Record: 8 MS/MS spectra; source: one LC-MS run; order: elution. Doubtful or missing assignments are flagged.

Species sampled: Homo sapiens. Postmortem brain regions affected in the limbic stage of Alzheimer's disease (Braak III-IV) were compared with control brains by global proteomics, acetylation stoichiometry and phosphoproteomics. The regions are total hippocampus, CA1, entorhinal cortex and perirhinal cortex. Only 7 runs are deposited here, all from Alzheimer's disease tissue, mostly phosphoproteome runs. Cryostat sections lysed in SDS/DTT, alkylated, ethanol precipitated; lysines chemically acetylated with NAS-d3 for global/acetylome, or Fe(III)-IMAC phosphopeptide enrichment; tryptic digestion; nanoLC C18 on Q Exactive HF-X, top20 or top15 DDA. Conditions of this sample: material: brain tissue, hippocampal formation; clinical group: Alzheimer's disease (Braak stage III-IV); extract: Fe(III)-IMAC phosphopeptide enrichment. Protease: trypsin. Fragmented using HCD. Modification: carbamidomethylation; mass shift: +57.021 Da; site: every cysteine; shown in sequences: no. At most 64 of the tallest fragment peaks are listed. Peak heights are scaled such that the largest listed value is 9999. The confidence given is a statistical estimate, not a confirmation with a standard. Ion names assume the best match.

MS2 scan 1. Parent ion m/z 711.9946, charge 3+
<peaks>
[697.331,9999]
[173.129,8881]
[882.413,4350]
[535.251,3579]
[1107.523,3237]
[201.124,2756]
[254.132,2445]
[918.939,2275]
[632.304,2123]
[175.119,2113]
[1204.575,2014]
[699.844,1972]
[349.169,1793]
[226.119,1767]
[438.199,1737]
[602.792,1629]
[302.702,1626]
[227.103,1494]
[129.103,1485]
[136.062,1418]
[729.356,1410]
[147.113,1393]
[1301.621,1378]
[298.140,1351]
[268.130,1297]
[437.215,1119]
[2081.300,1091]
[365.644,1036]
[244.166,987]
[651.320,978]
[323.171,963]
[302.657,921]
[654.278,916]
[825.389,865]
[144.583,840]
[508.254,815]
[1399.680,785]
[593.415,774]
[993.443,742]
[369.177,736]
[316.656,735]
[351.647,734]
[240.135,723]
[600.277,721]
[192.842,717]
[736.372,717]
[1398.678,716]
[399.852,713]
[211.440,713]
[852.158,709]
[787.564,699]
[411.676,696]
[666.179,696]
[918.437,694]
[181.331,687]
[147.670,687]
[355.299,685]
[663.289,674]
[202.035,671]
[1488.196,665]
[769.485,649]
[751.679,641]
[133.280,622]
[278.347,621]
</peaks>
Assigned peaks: [(175.119, "y_1 +R"), (437.215, "y_3 +FD"), (600.277, "y_4 +Y"), (697.331, "y_5 +P"), (349.169, "y_5²⁺"), (825.389, "y_6 +Q"), (882.413, "y_7 +G"), (1107.523, "y_9 +PQ"), (1204.575, "y_10 +P"), (602.792, "y_10²⁺"), (1301.621, "y_11 +P"), (651.320, "y_11²⁺"), (1398.678, "y_12 +P"), (699.844, "y_12²⁺"), (201.124, "b_2 +TV"), (993.443, "y_8-NH3"), (918.437, "y_17-H3PO4²⁺"), (173.129, "a_2"), (226.119, "int. PQ"), (227.103, "int. PE"), (298.140, "int. PEA"), (323.171, "int. PPQ"), (369.177, "int. PEAA"), (508.254, "int. PPQGQ"), (1399.680, "y_12 M+1")]
Top hit: TVPEAAS[Phospho]PPPPQGQPYFDR (0.99)
Mass error: +2.4 ppm | Stretches of unproven order: T1-V2, P3-S7, P11-Q12, F17-D18

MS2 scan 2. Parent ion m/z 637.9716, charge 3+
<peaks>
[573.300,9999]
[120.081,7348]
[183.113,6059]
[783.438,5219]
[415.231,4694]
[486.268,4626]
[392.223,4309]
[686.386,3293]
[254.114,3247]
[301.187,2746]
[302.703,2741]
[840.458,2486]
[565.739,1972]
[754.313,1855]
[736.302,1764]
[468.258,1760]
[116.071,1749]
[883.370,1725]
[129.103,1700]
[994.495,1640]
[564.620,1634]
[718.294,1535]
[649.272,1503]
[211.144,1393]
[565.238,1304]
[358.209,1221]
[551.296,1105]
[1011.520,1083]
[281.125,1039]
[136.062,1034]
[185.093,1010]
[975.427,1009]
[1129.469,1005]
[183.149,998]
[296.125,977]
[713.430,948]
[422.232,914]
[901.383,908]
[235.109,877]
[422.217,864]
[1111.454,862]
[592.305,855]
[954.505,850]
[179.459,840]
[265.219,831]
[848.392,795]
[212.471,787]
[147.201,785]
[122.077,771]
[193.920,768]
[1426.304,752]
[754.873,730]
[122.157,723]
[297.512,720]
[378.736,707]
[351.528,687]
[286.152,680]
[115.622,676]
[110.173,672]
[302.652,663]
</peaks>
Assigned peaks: [(301.187, "y_3 +PGK"), (358.209, "y_4 +G"), (415.231, "y_5 +G"), (486.268, "y_6 +A"), (573.300, "y_7 +S"), (686.386, "y_8 +L"), (783.438, "y_9 +P"), (392.223, "y_9²⁺"), (840.458, "y_10 +G"), (954.505, "y_11 +N"), (1011.520, "y_12 +G"), (286.152, "b_2 +RE"), (754.313, "b_6"), (901.383, "b_7 +F"), (1129.469, "b_10 +GNG"), (565.238, "b_10²⁺"), (129.103, "y_1-H2O"), (994.495, "y_12-NH3"), (468.258, "b_4-H3PO4"), (649.272, "b_5-H2O"), (736.302, "b_6-H2O"), (883.370, "b_7-H2O"), (1111.454, "b_10-H2O"), (183.149, "int. PL-CO"), (211.144, "int. PL"), (235.109, "int. SF"), (120.081, "immonium F")]
Top hit: RES[Phospho]LTSFGNGPLSAGGPGK (0.99)
Mass error: +2.2 ppm | Stretches of unproven order: R1-E2, S3-S6, P17-K19

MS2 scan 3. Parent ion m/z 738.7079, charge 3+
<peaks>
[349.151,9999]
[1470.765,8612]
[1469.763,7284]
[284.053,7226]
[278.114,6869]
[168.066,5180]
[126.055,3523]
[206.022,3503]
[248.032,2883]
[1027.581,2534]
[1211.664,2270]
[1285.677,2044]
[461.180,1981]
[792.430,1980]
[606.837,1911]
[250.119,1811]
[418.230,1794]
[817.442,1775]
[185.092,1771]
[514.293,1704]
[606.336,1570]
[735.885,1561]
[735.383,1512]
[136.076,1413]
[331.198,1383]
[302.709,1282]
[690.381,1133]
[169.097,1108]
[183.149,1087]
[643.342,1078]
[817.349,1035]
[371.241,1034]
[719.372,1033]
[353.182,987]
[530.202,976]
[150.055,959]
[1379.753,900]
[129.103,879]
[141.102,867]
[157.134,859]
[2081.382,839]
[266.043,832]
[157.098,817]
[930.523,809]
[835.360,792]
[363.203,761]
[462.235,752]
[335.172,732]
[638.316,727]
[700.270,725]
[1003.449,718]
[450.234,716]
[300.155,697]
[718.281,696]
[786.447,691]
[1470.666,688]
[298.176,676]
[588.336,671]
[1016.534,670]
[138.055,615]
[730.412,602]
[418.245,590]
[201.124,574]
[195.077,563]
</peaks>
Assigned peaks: [(331.198, "y_3 +PSK"), (418.230, "y_4 +S"), (588.336, "y_6 +AV"), (730.412, "y_8 +AA"), (817.442, "y_9 +S"), (930.523, "y_10 +L"), (1027.581, "y_11 +P"), (514.293, "y_11²⁺"), (1211.664, "y_13 +PS"), (606.336, "y_13²⁺"), (1379.753, "y_15 +PA"), (690.381, "y_15²⁺"), (461.180, "b_4"), (835.360, "b_8"), (1003.449, "b_10 +PA"), (129.103, "y_1-H2O"), (157.098, "y_3-H2O²⁺"), (363.203, "b_4-H3PO4"), (450.234, "b_5-H3PO4"), (530.202, "b_5-H2O"), (638.316, "b_7-H3PO4"), (718.281, "b_7-H2O"), (817.349, "b_8-H2O"), (298.176, "int. TVP"), (353.182, "int. PAPS"), (606.837, "y_13²⁺ M+1")]
Top hit: PS[Phospho]PVSSTVPAPSPLSAAAVSPSK (0.95); PSPVS[Phospho]STVPAPSPLSAAAVSPSK (0.05)
Mass error: +1.7 ppm | Stretches of unproven order: P1-V4, S5-V8, P9-A10, P11-S12, A18-V19, P21-K23

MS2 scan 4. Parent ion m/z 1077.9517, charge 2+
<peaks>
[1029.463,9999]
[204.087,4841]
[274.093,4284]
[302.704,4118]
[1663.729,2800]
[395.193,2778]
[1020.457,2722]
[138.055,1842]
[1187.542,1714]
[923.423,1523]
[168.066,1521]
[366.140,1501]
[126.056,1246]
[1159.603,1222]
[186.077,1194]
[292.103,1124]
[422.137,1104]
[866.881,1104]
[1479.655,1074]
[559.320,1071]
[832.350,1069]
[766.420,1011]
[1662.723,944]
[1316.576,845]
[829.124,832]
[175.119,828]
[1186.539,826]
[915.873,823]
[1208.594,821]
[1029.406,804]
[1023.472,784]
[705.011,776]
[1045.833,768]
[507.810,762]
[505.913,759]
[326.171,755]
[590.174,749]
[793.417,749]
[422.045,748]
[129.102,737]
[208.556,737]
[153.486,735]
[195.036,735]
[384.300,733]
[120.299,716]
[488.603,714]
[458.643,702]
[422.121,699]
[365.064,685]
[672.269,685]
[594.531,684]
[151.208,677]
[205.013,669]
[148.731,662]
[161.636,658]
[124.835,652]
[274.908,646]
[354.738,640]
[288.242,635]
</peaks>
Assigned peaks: [(175.119, "y_1 +R"), (559.320, "y_5"), (793.417, "y_7 +FS"), (1023.472, "y_9 +DD"), (1186.539, "y_10 +Y"), (1662.723, "y_14"), (326.171, "b_3 +PDL"), (395.193, "b_4-H3PO4")]
Top hit: PDLS[Phospho]PSYEYDDFSPSVTR (0.90)
Mass error: +2.7 ppm | Stretches of unproven order: P1-L3, P5-E8, F12-S13, P14-T17

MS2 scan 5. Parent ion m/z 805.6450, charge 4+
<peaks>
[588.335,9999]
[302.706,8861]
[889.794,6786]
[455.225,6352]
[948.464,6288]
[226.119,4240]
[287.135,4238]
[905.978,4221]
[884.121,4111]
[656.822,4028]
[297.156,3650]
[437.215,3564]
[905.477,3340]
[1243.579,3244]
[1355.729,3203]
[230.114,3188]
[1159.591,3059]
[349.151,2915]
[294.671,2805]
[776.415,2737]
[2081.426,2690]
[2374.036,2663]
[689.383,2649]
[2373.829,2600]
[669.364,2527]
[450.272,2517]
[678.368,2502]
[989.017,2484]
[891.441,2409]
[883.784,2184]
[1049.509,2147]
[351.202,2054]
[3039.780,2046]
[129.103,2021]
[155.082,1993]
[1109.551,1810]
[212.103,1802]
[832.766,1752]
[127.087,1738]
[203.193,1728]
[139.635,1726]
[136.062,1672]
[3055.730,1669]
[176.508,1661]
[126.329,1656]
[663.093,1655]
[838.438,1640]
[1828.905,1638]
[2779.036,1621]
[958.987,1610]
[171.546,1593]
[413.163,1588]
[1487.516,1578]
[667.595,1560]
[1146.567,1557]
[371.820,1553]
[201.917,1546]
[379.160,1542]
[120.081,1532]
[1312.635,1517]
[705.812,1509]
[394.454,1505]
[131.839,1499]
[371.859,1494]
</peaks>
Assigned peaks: [(588.335, "y_6"), (294.671, "y_6²⁺"), (689.383, "y_7 +T"), (776.415, "y_8 +S"), (891.441, "y_9 +N[Deamidated]"), (948.464, "y_10 +G"), (705.812, "y_14²⁺"), (230.114, "b_3 +ASA"), (287.135, "b_4 +G"), (455.225, "b_6 +PA"), (905.477, "b_20²⁺"), (129.103, "y_1-H2O"), (1312.635, "y_14-H3PO4"), (656.822, "y_14-H3PO4²⁺"), (958.987, "y_20-H3PO4²⁺"), (1109.551, "y_23-H3PO4²⁺"), (212.103, "b_3-H2O"), (437.215, "b_6-H2O"), (226.119, "int. AGP"), (297.156, "int. AGPA"), (351.202, "int. PGPV"), (450.272, "int. PGPVV"), (905.978, "b_20²⁺ M+1")]
Top hit: ASAGPAPGPVVTAEGLHPSLPSPT[Phospho]GN[Deamidated]STPLGSSK (0.90)
Mass error: +0.4 ppm | Stretches of unproven order: A1-A3, P5-A6, P7-L20, P21-T24, P29-K34

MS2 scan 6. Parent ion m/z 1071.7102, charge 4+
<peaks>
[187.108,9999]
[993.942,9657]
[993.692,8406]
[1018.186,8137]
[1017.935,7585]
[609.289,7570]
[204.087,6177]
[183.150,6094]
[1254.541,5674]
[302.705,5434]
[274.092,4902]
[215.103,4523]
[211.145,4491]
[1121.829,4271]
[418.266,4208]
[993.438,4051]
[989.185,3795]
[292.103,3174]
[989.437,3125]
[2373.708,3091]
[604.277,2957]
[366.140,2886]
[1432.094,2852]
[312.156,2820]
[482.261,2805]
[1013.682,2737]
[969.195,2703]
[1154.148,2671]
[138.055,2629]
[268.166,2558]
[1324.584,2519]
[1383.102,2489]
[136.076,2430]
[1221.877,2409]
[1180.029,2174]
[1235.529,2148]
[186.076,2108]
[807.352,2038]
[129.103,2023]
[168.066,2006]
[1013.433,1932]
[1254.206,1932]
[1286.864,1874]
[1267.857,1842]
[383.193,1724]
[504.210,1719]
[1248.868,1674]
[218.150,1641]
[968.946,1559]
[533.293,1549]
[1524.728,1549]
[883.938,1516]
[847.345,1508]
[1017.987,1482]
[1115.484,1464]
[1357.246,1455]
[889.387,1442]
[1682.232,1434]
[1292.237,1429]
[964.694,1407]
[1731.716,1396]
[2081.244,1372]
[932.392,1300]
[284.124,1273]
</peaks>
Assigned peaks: [(418.266, "y_4"), (533.293, "y_5 +D"), (1524.728, "y_14"), (883.938, "y_16²⁺ +NK"), (1154.148, "y_30³⁺"), (1267.857, "y_33³⁺ +PED"), (1286.864, "y_34³⁺ +G"), (1017.935, "y_36⁴⁺ +PL"), (215.103, "b_2 +DV"), (312.156, "b_3 +P"), (482.261, "b_5 +LG"), (129.103, "y_1-H2O"), (187.108, "a_2"), (268.166, "int. PLG"), (284.124, "int. GPE"), (609.289, "int. PLGPED"), (136.076, "immonium Y"), (1018.186, "y_36⁴⁺ M+1")]
Top hit: DVPLGPEDPKEEDGSFDYS[Phospho]DEDNKPLQGSQTS[Phospho]LDGTIK picked at isotope +1 (0.15); DVPLGPEDPKEEDGS[Phospho]FDYSDEDNKPLQGSQTS[Phospho]LDGTIK picked at isotope +1 (0.15); DVPLGPEDPKEEDGSFDYS[Phospho]DEDNKPLQGS[Phospho]QTSLDGTIK picked at isotope +1 (0.15); DVPLGPEDPKEEDGS[Phospho]FDYSDEDNKPLQGS[Phospho]QTSLDGTIK picked at isotope +1 (0.10)

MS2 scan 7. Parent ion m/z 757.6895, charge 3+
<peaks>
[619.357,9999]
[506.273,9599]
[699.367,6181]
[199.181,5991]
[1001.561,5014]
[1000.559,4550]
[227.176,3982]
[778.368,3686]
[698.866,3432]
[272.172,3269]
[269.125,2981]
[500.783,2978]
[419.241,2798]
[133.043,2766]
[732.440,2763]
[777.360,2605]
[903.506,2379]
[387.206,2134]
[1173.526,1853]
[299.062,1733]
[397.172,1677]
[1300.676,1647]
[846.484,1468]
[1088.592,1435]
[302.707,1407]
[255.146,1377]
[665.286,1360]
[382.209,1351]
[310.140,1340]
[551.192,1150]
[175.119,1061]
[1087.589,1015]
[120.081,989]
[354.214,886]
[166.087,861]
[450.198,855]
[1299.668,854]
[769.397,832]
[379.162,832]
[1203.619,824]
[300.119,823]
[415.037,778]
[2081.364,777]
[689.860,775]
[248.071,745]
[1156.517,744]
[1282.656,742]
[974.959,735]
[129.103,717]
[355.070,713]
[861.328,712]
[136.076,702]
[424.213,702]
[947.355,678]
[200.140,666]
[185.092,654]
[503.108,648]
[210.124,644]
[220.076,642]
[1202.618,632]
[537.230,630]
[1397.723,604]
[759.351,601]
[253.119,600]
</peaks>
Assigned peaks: [(175.119, "y_1 +R"), (272.172, "y_2 +P"), (419.241, "y_3 +F"), (210.124, "y_3²⁺"), (506.273, "y_4 +S"), (619.357, "y_5 +L"), (732.440, "y_6 +L"), (846.484, "y_7 +N"), (903.506, "y_8 +G"), (1000.559, "y_9 +P"), (500.783, "y_9²⁺"), (1087.589, "y_10 +S"), (1202.618, "y_11 +D"), (1299.668, "y_12 +P"), (698.866, "y_13²⁺ +P"), (227.176, "b_2 +LL"), (387.206, "b_3 +C"), (255.146, "y_2-NH3"), (1282.656, "y_12-NH3"), (689.860, "y_13-H2O²⁺"), (777.360, "b_7-H3PO4"), (1173.526, "b_11-H3PO4"), (199.181, "a_2"), (185.092, "int. SP"), (220.076, "int. CS-CO"), (248.071, "int. CS"), (269.125, "int. PGN"), (300.119, "int. PDS"), (310.140, "int. PPD"), (382.209, "int. PGNL"), (397.172, "int. PPDS"), (120.081, "immonium F"), (133.043, "immonium C(cam)"), (136.076, "immonium Y"), (1001.561, "y_9 M+1"), (1203.619, "y_11 M+1")]
Top hit: LLCSYGT[Phospho]PPDSPGNLLSFPR (0.75); LLCS[Phospho]YGTPPDSPGNLLSFPR (0.25)

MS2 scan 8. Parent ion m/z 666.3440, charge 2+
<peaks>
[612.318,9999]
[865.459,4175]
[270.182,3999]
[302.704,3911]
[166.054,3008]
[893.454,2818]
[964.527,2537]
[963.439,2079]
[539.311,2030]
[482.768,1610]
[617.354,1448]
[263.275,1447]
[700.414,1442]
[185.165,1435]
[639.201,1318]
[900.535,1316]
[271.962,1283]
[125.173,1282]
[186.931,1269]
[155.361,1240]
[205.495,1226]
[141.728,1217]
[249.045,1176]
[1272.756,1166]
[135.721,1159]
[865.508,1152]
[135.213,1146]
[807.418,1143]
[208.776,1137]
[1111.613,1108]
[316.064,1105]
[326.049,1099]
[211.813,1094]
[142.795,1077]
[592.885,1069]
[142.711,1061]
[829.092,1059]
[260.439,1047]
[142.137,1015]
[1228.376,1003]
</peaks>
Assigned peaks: [(166.054, "y_1 +M[Oxidation]"), (612.318, "y_5"), (963.439, "y_8 +S[Phospho]AL"), (270.182, "b_3 +VGL"), (865.459, "y_8-H3PO4"), (964.527, "y_9-H3PO4"), (482.768, "y_9-H3PO4²⁺"), (539.311, "y_10-H3PO4²⁺"), (617.354, "precursor-H3PO4²⁺")]
Top hit: VGLVS[Phospho]ALPHLVM[Oxidation] (0.85)
Mass error: +1.1 ppm | Stretches of unproven order: V1-L3, S5-L7, P8-V11